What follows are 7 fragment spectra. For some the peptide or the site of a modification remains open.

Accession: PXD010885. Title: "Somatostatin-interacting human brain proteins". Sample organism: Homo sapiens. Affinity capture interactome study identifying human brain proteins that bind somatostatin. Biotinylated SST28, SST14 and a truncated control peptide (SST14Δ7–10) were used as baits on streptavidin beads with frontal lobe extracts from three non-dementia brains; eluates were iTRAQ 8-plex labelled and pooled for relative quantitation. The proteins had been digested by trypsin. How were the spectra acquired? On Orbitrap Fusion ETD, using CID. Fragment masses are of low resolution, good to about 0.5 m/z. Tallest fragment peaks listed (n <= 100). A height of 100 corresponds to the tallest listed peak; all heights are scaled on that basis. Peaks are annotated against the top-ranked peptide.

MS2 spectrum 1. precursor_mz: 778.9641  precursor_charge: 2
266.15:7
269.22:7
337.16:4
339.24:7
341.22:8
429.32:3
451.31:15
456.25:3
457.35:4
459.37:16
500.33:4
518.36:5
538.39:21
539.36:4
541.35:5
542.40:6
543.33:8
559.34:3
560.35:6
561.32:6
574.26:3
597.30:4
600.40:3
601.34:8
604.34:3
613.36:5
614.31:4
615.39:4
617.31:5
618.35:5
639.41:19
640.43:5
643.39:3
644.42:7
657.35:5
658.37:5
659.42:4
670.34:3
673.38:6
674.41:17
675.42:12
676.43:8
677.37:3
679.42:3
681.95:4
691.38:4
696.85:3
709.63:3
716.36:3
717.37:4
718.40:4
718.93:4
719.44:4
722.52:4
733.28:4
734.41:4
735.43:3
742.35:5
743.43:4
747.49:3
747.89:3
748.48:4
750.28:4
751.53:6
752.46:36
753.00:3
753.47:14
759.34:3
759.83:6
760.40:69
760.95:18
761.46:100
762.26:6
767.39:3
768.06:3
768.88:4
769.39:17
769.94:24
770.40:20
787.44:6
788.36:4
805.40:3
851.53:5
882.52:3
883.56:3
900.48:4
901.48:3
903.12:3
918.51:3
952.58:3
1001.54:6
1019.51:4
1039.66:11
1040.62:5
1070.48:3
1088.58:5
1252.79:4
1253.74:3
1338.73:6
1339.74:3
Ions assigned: y(1) = 451.31 | b(5)-H2O = 500.33 | b(5) = 518.36 | y(2) = 538.39 | y(2) isotope = 539.36 | y(3) = 639.41 | y(3) isotope = 640.43 | y(4) = 752.46 | precursor-H2O^2 = 769.94 | b(8)-H2O = 787.44 | b(8)-H2O isotope = 788.36 | b(8) = 805.40 | y(5) = 851.53 | b(9)-H2O = 900.48 | b(9) = 918.51 | y(6) = 952.58 | b(10)-H2O = 1001.54 | b(10) = 1019.51 | y(7) = 1039.66 | y(7) isotope = 1040.62 | b(11)-H2O = 1088.58
Candidate: FLASVSTVLTSK[iTRAQ8plex]
Certainty: 99%
Elemental formula: C64[13C]7H121N16[15N]O21
Calculated mass: 1555.9128 Da
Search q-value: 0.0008
Protein: Hemoglobin subunit alpha (HBA1, P69905)

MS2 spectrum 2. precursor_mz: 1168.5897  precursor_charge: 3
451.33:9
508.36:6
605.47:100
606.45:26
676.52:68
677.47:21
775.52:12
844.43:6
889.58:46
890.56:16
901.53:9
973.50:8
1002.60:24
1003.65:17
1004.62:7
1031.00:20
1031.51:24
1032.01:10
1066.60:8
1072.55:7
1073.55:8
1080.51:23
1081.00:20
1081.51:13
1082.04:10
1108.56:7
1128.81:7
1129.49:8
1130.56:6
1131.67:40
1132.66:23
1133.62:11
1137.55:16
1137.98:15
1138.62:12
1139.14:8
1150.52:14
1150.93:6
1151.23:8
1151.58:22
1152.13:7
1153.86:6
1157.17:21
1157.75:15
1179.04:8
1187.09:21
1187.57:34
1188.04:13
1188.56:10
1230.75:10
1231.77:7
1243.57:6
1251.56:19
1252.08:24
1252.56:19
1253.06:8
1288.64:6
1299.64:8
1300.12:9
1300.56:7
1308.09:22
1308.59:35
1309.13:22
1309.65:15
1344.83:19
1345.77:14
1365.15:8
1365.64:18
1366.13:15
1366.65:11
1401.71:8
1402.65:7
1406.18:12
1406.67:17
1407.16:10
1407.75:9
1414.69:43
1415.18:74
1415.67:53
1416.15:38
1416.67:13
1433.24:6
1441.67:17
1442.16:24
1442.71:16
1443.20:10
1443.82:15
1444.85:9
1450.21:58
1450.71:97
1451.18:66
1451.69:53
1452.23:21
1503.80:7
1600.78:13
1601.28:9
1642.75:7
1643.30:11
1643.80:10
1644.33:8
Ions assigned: y(1) = 451.33 | y(2) = 508.36 | y(3) = 605.47 | y(3) isotope = 606.45 | y(4) = 676.52 | y(4) isotope = 677.47 | y(5) = 775.52 | b(12)^2 = 844.43 | y(6) = 889.58 | y(6) isotope = 890.56 | b(13)^2 = 901.53 | y(7) = 1002.60 | y(7) isotope = 1003.65 | b(16)^2 = 1031.00 | b(6) = 1073.55 | b(17)^2 = 1080.51 | y(19)^2 = 1108.56 | y(8) = 1131.67 | y(8) isotope = 1132.66 | b(18)^2 = 1137.55 | b(19)^2 = 1187.57 | y(9) = 1230.75 | y(9) isotope = 1231.77 | b(20)^2 = 1252.08 | b(8) = 1288.64 | b(21)^2 = 1308.59 | y(10) = 1344.83 | y(10) isotope = 1345.77 | b(22)^2 = 1365.15 | b(9) = 1401.71 | b(9) isotope = 1402.65 | b(23)^2 = 1415.18 | b(24)^2 = 1450.71
Candidate: NHK[iTRAQ8plex]EEMSQLTGQNSGDVNVEINVAPGK[iTRAQ8plex]
Certainty: 90%
Elemental formula: C133[13C]14H243N43[15N]2O51S
Calculated mass: 3502.7936 Da
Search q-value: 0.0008
Protein: Keratin, type I cytoskeletal 9 (KRT9, P35527)

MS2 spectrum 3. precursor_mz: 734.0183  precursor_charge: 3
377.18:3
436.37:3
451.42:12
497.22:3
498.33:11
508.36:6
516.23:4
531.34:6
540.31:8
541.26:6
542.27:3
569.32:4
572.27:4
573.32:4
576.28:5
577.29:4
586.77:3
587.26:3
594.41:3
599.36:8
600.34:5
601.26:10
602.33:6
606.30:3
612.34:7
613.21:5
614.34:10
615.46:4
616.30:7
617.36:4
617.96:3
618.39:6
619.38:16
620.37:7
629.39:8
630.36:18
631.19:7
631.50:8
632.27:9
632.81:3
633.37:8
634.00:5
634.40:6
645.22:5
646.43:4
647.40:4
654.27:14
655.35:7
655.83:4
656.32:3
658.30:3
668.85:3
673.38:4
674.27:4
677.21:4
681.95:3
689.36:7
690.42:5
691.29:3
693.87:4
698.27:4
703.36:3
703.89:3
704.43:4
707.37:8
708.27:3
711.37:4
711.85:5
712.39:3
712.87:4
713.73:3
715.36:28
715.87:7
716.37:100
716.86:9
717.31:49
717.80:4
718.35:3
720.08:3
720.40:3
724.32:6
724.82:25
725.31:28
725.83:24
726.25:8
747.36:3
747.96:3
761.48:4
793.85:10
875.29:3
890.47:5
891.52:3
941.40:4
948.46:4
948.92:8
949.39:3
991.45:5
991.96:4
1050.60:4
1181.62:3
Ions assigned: y(1) or b(6)-H2O^2 = 451.42 | b(3) = 606.30 | y(2) = 614.34 | y(2) isotope = 615.46 | y(7)-H2O^2 = 632.27 | b(4) = 707.37 | b(4) isotope = 708.27 | y(3) = 761.48 | b(11)^2 = 793.85 | y(4) = 890.47 | y(4) isotope = 891.52 | b(7) = 1050.60 | b(8) = 1181.62
Candidate: [iTRAQ8plex]-N[Deamidated]SVTPDMMEEM[Oxidation]YK[iTRAQ8plex]
Certainty: 80%

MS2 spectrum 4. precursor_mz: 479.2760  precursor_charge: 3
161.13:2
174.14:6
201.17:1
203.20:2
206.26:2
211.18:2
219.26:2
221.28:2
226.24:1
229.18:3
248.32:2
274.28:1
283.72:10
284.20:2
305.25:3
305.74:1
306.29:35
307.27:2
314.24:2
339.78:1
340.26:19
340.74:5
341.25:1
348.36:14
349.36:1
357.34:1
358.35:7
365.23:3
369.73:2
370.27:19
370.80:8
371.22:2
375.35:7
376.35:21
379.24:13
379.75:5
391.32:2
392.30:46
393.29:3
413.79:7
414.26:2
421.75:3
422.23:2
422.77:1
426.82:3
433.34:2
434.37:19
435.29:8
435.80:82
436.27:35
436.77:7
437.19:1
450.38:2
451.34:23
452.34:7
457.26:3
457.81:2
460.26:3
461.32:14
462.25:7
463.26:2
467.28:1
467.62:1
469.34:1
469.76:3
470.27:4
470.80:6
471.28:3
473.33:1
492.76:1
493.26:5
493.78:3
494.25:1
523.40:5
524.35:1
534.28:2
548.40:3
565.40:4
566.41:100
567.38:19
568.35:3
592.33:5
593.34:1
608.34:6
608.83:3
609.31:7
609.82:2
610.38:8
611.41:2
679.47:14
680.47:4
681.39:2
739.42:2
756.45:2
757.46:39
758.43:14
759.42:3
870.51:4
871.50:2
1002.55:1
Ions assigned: y(2)^2 = 283.72 | y(1)-NH3 = 434.37 | y(1) = 451.34 | y(1) isotope = 452.34 | y(2)-H2O = 548.40 | y(2) = 566.41 | y(2) isotope = 567.38 | b(3) = 608.34
Candidate: [iTRAQ8plex]-TTTFNDK[iTRAQ8plex] selected as M+1
Certainty: 45%
Next best: [iTRAQ8plex]-FLGTM[Oxidation]DK[iTRAQ8plex] (confidence 10%)
Different peptides fit this precursor.

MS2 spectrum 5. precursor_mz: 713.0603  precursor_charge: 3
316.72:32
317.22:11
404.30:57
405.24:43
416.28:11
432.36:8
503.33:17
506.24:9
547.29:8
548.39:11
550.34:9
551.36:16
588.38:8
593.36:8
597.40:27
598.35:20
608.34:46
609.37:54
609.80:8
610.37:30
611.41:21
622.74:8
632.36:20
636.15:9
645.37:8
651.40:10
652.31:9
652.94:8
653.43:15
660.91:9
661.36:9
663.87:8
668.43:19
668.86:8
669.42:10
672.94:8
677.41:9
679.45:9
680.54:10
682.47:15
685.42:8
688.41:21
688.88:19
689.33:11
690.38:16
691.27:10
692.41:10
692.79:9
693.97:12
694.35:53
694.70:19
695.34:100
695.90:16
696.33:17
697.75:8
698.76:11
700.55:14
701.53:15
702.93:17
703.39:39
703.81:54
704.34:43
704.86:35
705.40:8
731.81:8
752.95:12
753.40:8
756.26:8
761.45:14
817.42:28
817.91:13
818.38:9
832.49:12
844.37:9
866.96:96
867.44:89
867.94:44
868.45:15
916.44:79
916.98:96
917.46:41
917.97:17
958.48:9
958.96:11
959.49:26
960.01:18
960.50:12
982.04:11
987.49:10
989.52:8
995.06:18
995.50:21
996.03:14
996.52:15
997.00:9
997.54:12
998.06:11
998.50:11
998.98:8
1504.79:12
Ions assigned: y(5)^2 or b(3)^2 = 316.72 | b(1) = 404.30 | y(3) = 432.36 | b(2) = 503.33 | y(5) or b(3) = 632.36 | y(11)^2 = 652.94 | y(12)^2 = 688.41 | b(10)^2 = 695.34 | y(13)^2 or b(11)^2 = 752.95 | b(4) = 761.45 | y(14)^2 = 817.42 | b(5) = 832.49 | y(15)^2 = 866.96 | y(13) or b(11) = 1504.79
Candidate: [iTRAQ8plex]-VVEEAPSIFLDAETRR selected as M+1
Certainty: 80%

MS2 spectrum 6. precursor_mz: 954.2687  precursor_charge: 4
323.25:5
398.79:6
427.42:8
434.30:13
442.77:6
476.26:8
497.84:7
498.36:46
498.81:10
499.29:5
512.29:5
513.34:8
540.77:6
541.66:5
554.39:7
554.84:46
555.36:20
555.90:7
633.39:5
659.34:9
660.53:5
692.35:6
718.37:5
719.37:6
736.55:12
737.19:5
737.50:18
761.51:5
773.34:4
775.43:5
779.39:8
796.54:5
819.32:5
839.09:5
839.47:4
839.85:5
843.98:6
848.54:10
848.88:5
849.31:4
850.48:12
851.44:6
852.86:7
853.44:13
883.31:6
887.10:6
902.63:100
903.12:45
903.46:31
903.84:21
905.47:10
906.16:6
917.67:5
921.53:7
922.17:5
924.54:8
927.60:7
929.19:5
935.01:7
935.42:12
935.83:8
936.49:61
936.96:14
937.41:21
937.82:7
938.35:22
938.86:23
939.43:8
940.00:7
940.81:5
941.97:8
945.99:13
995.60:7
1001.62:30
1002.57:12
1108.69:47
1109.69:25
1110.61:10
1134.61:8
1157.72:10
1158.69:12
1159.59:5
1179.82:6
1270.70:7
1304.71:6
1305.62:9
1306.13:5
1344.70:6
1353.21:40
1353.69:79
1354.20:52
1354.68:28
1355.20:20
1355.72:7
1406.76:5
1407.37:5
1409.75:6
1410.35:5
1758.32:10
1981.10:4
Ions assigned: b(4)^2 = 398.79 | b(5)^2 = 434.30 | y(4) = 476.26 | b(6)^2 = 498.36 | b(2)-H2O = 513.34 | b(7)^2 = 554.84 | b(3) = 659.34 | b(3) isotope = 660.53 | y(6) = 692.35 | y(7)-H2O = 773.34 | b(4)-NH3 = 779.39 | b(4) = 796.54 | b(20)^3 = 848.54 | b(5)-NH3 = 850.48 | b(5)-NH3 isotope = 851.44 | y(16)-H2O^2 = 853.44 | y(25)^3 = 902.63 | b(22)^3 = 905.47 | b(23)^3 or b(14)^2 = 938.35 | b(6) = 995.60 | y(9) = 1001.62 | y(9) isotope = 1002.57 | b(7) = 1108.69 | b(7) isotope = 1109.69 | y(11) = 1157.72 | y(12) = 1270.70 | y(24)^2 = 1304.71 | y(25)^2 = 1353.69 | b(23)^2 = 1406.76 | y(26)^2 = 1409.75
Candidate: [iTRAQ8plex]-LIQHAQIPPEDSEIITNMAHLGVPIVTDSTLR selected as M+1
Certainty: 85%
Elemental formula: C161[13C]7H278N45[15N]O52S
Calculated mass: 3812.0449 Da
Protein: Syntaxin-binding protein 1 (STXBP1, P61764)

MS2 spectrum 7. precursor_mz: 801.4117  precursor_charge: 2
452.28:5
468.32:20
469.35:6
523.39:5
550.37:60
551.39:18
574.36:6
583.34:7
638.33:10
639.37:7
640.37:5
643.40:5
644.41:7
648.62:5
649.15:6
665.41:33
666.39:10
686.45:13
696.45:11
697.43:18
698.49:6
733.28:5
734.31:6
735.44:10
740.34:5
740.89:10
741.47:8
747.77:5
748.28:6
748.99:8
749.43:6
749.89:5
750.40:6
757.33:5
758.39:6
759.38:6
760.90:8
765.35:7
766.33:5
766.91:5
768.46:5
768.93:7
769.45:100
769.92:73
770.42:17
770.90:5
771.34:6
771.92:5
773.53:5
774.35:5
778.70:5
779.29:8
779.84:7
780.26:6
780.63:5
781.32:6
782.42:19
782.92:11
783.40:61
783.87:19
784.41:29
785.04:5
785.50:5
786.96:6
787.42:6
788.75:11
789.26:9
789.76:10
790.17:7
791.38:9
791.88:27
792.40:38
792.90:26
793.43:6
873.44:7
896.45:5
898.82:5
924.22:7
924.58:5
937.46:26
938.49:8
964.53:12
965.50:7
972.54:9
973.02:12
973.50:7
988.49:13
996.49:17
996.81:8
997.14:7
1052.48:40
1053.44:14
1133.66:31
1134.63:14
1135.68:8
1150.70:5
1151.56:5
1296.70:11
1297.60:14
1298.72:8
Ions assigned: b(1) = 452.28 | b(2) = 523.39 | y(4) = 550.37 | y(4) isotope = 551.39 | b(3) = 638.33 | y(5) = 665.41 | y(5) isotope = 666.39 | precursor-H2O^2 = 792.40 | b(6) = 937.46 | b(6) isotope = 938.49 | y(8) = 964.53 | y(8) isotope = 965.50 | b(7) = 1052.48 | b(7) isotope = 1053.44 | b(9)-H2O = 1296.70 | b(9)-NH3 = 1297.60 | b(9)-NH3 isotope = 1298.72
Candidate: [iTRAQ8plex]-M[Oxidation]ADALDN[Deamidated]YVIR
Certainty: 98%
Elemental formula: C62[13C]7H112N17[15N]O23S
Calculated mass: 1600.8074 Da
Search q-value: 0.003
Protein: Propionyl-CoA carboxylase alpha chain, mitochondrial (PCCA, P05165)